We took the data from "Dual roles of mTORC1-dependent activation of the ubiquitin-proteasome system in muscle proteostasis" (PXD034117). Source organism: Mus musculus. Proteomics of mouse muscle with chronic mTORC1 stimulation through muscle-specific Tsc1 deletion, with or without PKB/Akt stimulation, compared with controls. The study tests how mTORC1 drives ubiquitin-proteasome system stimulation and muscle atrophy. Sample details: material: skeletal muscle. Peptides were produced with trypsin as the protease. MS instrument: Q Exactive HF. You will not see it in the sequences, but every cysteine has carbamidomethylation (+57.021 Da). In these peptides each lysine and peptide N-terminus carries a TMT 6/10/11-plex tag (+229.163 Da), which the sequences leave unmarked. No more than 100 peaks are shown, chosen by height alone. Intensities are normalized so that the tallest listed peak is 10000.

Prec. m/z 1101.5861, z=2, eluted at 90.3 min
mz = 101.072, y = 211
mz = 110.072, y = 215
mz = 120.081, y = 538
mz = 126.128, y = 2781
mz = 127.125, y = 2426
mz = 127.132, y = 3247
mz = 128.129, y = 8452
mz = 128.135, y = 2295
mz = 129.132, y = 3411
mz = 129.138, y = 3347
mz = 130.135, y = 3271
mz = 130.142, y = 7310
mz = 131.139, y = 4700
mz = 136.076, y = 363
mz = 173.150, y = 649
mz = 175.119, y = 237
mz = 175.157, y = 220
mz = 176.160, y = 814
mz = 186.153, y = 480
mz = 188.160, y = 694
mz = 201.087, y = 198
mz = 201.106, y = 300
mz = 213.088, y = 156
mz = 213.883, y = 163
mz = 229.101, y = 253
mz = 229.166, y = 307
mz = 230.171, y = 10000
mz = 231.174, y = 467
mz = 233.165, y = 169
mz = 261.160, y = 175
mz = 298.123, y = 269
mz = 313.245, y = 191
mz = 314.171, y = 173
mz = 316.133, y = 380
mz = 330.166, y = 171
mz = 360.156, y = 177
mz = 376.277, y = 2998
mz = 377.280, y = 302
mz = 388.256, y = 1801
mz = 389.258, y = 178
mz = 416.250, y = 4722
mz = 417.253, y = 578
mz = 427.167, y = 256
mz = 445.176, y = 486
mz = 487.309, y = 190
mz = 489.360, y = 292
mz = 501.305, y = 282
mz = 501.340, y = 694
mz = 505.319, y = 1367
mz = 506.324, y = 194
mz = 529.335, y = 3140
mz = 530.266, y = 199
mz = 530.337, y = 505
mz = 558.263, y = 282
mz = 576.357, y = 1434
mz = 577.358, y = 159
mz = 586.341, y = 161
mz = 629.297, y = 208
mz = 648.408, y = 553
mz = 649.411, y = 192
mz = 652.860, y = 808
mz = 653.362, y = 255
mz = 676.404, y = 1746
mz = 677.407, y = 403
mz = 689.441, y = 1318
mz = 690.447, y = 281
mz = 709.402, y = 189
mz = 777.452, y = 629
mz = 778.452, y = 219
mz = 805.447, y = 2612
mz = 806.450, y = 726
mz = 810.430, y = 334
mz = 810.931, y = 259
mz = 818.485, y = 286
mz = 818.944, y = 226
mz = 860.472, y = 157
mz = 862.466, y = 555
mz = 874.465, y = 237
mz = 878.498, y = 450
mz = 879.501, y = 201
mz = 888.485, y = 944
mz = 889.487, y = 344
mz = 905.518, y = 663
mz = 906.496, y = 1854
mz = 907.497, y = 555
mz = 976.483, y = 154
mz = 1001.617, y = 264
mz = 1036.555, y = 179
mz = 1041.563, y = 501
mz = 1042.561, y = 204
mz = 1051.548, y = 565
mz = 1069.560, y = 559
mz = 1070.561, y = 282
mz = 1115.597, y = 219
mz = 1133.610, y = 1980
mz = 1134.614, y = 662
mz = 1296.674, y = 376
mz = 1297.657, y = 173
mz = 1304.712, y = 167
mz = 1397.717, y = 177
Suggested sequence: WLFETYPMSELAEK, probability 99%
Modifications: only the fixed ones; Formula: C98[13C]8H158N18[15N]2O28S; Mass error: +4.2 ppm; Explained intensity: 91%; Organism: Mus musculus; Precursor neutral mass: 2201.158 Da; Stretches of unproven order: none
Marked peaks: cleaved tag = 230.171, reporter ion = 128.129, reporter ion = 130.142, b_1 = 416.250, reporter ion = 131.139, reporter ion = 129.132, reporter ion = 129.138, reporter ion = 130.135, reporter ion = 127.132, b_2 = 529.335, y_1 = 376.277, reporter ion = 126.128, b_4 = 805.447, reporter ion = 127.125, reporter ion = 128.135, y_8 = 1133.610, b_5 = 906.496, a_1 = 388.256, b_3 = 676.404, y_3 = 576.357, y_2 = 505.319, y_4 = 689.441, b_5-H2O = 888.485, b_4+i = 806.450, a_2 = 501.340, y_6 = 905.518, y_8+i = 1134.614, a_4 = 777.452, b_1+i = 417.253, b_6-H2O = 1051.548, b_6 = 1069.560, b_5+i = 907.497, a_3 = 648.408, imm F = 120.081, b_2+i = 530.337, a_6 = 1041.563, int(PMSE) = 445.176, cleaved tag+i = 231.174, a_5 = 878.498, b_3+i = 677.407, int(PMS) = 316.133, y_9 = 1296.674, imm Y = 136.076, b_5-H2O+i = 889.487, y_1+i = 377.280, int(PM-CO) = 201.106, y_5 = 818.485, int(PMSEL) = 558.263, b_6+i = 1070.561, y_4+i = 690.447, int(PMS-H2O) = 298.123, int(PM) = 229.101, y_8-H2O = 1115.597, a_4+i = 778.452, int(PMSELA) = 629.297, a_6+i = 1042.561, a_5+i = 879.501, int(AE) = 201.087, y_2+i = 506.324, a_3+i = 649.411, y_2-H2O = 487.309, y_7 = 1036.555, a_1+i = 389.258, y_10 = 1397.717, int(LF) = 261.160, b_8 = 1297.657, int(ELA) = 314.171, int(SEL) = 330.166, int(LF-CO) = 233.165, y_3+i = 577.358